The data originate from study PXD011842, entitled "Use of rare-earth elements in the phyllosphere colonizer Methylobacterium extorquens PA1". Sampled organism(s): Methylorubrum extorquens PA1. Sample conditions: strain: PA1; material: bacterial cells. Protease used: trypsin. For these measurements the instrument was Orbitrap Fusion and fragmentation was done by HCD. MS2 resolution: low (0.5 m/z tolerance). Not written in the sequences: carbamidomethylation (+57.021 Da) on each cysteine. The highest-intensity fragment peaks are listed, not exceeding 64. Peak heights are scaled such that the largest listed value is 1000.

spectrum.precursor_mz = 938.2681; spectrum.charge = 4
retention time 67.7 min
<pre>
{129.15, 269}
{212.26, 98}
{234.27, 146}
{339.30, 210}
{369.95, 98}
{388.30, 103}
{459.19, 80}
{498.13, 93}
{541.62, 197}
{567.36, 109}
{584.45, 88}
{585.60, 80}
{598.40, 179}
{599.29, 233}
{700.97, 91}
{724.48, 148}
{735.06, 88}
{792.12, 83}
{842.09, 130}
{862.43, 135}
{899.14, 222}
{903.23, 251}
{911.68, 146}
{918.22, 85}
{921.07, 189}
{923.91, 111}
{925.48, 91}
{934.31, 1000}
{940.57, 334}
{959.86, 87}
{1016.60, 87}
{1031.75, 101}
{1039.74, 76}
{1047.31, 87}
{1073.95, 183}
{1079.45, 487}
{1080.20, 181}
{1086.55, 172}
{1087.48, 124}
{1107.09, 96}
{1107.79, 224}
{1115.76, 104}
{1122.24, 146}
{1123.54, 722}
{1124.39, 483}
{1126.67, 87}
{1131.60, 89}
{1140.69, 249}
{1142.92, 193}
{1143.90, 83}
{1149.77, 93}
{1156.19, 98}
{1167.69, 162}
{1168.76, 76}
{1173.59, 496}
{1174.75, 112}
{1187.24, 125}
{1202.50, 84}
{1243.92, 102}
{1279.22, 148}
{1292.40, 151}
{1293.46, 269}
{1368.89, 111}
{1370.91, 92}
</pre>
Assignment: AASGTKPNALQQPLKPSPELAAIVGDNPLPRGEVVSK
Confidence: strong
PTMs: none; Molecular formula: C165H277N47O52; Monoisotopic mass: 3749.0476 Da; Share of listed intensity explained: 29%; Bonds covered: 15 of 36; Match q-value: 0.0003; Species: Methylorubrum extorquens
Labelled peaks:
- 1123.54: y22++
- 129.15: y1-H2O
- 541.62: y10++
- 1142.92: b23++
- 598.40: y11++
- 1086.55: b22++
- 1167.69: b12
- 1292.40: y25++
- 234.27: y2
- 911.68: b10
- 1187.24: y23++
- 388.30: b5
- 1243.92: y24++
- 1107.09: b33+++
- 700.97: b21+++
- 584.45: b12++
- 918.22: y18++
- 792.12: y23+++
- 1168.76: b12 isotope
- 1039.74: b11